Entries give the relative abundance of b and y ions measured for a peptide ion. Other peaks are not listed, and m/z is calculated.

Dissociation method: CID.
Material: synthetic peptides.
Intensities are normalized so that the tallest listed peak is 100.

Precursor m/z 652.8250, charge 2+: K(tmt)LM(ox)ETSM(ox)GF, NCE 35
#1 223.108 (2.0) <y2>
#2 370.143 (20.0) <y3>
#3 374.217 (4.0) <b4++>
#4 424.741 (7.0) <b5++>
#5 457.175 (21.0) <y4>
#6 468.257 (14.0) <b6++>
#7 471.349 (27.0) <b2>
#8 541.775 (85.0) <b7++>
#9 558.223 (16.0) <y5>
#10 570.286 (100.0) <b8++>
#11 618.385 (21.0) <b3>
#12 687.265 (12.0) <y6>
#13 747.427 (20.0) <b4>
#14 834.301 (14.0) <y7>
#15 848.475 (44.0) <b5>
#16 935.507 (37.0) <b6>
#17 947.385 (4.0) <y8>
#18 1082.542 (2.0) <b7>
#19 1139.564 (1.0) <b8>

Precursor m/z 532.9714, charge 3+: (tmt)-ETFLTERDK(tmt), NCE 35
#1 324.206 (16.0) <y3++>
#2 359.213 (5.0) <b1>
#3 376.276 (22.0) <y1>
#4 388.727 (3.0) <y4++>
#5 439.251 (1.0) <y5++>
#6 460.260 (4.0) <b2>
#7 491.303 (18.0) <y2>
#8 495.793 (2.0) <y6++>
#9 553.806 (9.0) <b7++>
#10 569.327 (4.0) <y7++>
#11 607.329 (13.0) <b3>
#12 611.319 (23.0) <b8++>
#13 720.413 (100.0) <b4>
#14 821.461 (4.0) <b5>
#15 950.503 (5.0) <b6>

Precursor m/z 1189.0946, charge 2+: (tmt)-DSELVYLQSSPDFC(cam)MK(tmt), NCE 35
#1 345.197 (4.0) <b1>
#2 376.276 (5.0) <y1>
#3 432.229 (5.0) <b2>
#4 507.316 (6.0) <y2>
#5 561.272 (44.0) <b3>
#6 667.347 (16.0) <y3>
#7 674.356 (59.0) <b4>
#8 773.424 (100.0) <b5>
#9 814.415 (81.0) <y4>
#10 908.962 (7.0) <y13++>
#11 929.442 (5.0) <y5>
#12 936.488 (85.0) <b6>
#13 1026.495 (95.0) <y6>
#14 1049.572 (66.0) <b7>
#15 1113.527 (43.0) <y7>
#16 1177.630 (21.0) <b8>
#17 1200.559 (43.0) <y8>
#18 1264.662 (24.0) <b9>
#19 1328.618 (37.0) <y9>
#20 1351.694 (16.0) <b10>
#21 1441.702 (48.0) <y10>
#22 1563.774 (24.0) <b12>
#23 1604.765 (60.0) <y11>
#24 1703.833 (17.0) <y12>
#25 1710.842 (4.0) <b13>
#26 1816.917 (8.0) <y13>
#27 1870.873 (2.0) <b14>
#28 1945.960 (1.0) <y14>

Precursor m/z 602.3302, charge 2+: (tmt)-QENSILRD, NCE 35
#1 290.146 (2.0) <y2>
#2 358.229 (11.0) <b1>
#3 359.198 (3.0) <y6++>
#4 403.230 (3.0) <y3>
#5 487.271 (20.0) <b2>
#6 516.314 (5.0) <y4>
#7 535.811 (100.0) <b7++>
#8 688.346 (18.0) <b4>
#9 717.389 (18.0) <y6>
#10 801.430 (32.0) <b5>
#11 846.432 (12.0) <y7>
#12 914.514 (18.0) <b6>

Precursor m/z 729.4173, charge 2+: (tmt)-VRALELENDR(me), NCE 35
#1 304.162 (1.0) <y2>
#2 329.239 (4.0) <b1>
#3 399.755 (6.0) <b5++>
#4 418.204 (16.0) <y3>
#5 456.297 (2.0) <b6++>
#6 485.340 (8.0) <b2>
#7 520.819 (7.0) <b7++>
#8 547.247 (2.0) <y4>
#9 556.377 (3.0) <b3>
#10 565.302 (4.0) <y9++>
#11 577.840 (7.0) <b8++>
#12 635.354 (39.0) <b9++>
#13 660.331 (28.0) <y5>
#14 669.461 (6.0) <b4>
#15 789.374 (3.0) <y6>
#16 798.503 (30.0) <b5>
#17 902.458 (5.0) <y7>
#18 911.588 (5.0) <b6>
#19 973.495 (17.0) <y8>
#20 1040.630 (26.0) <b7>
#21 1154.673 (6.0) <b8>
#22 1269.700 (100.0) <b9>

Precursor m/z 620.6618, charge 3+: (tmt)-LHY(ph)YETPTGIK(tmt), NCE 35
#1 324.218 (2.0) <y4++>
#2 343.254 (2.0) <b1>
#3 362.175 (3.0) <b3++>
#4 372.744 (100.0) <y5++>
#5 376.276 (58.0) <y1>
#6 423.268 (21.0) <y6++>
#7 443.707 (11.0) <b4++>
#8 480.313 (7.0) <b2>
#9 487.790 (3.0) <y7++>
#10 489.360 (22.0) <y2>
#11 508.228 (38.0) <b5++>
#12 546.381 (47.0) <y3>
#13 558.752 (99.0) <b6++>
#14 569.321 (3.0) <y8++>
#15 607.278 (6.0) <b7++>
#16 647.429 (20.0) <y4>
#17 657.802 (26.0) <b8++>
#18 686.313 (19.0) <b9++>
#19 690.836 (1.0) <y9++>
#20 723.343 (3.0) <b3>
#21 742.855 (26.0) <b10++>
#22 744.482 (61.0) <y5>
#23 759.366 (2.0) <y10++>
#24 845.529 (7.0) <y6>
#25 886.406 (4.0) <b4>
#26 974.572 (3.0) <y7>
#27 1015.449 (13.0) <b5>
#28 1116.496 (40.0) <b6>

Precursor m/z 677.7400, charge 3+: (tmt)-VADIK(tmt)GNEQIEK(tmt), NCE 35
#1 329.239 (11.0) <b1>
#2 376.276 (21.0) <y1>
#3 400.276 (7.0) <b2>
#4 493.326 (18.0) <b5++>
#5 505.318 (22.0) <y2>
#6 515.303 (87.0) <b3>
#7 521.837 (4.0) <b6++>
#8 578.858 (24.0) <b7++>
#9 618.402 (19.0) <y3>
#10 628.387 (9.0) <b4>
#11 643.379 (48.0) <b8++>
#12 702.417 (13.0) <y8++>
#13 707.409 (27.0) <b9++>
#14 746.461 (20.0) <y4>
#15 758.959 (100.0) <y9++>
#16 763.951 (28.0) <b10++>
#17 816.472 (17.0) <y10++>
#18 828.472 (19.0) <b11++>
#19 851.991 (31.0) <y11++>
#20 875.504 (8.0) <y5>
#21 985.645 (2.0) <b5>
#22 989.547 (3.0) <y6>
#23 1046.568 (11.0) <y7>
#24 1285.752 (1.0) <b8>
#25 1526.894 (1.0) <b10>

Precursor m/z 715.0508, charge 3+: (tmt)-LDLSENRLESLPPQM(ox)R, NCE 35
#1 458.281 (3.0) <b2>
#2 529.296 (1.0) <b7++>
#3 644.318 (1.0) <y5>
#4 650.359 (3.0) <b9++>
#5 678.856 (5.0) <y11++>
#6 693.875 (100.0) <b10++>
#7 750.417 (3.0) <b11++>
#8 787.440 (3.0) <b5>
#9 843.436 (3.0) <y14++>
#10 844.435 (1.0) <y7>
#11 911.499 (1.0) <b14++>

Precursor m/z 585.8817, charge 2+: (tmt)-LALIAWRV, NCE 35
#1 274.187 (2.0) <y2>
#2 343.254 (21.0) <b1>
#3 414.291 (19.0) <b2>
#4 414.758 (6.0) <y7++>
#5 460.267 (4.0) <y3>
#6 527.375 (100.0) <b3>
#7 531.304 (11.0) <y4>
#8 640.460 (32.0) <b4>
#9 644.388 (14.0) <y5>
#10 711.497 (55.0) <b5>
#11 757.472 (18.0) <y6>
#12 828.509 (40.0) <y7>
#13 897.576 (11.0) <b6>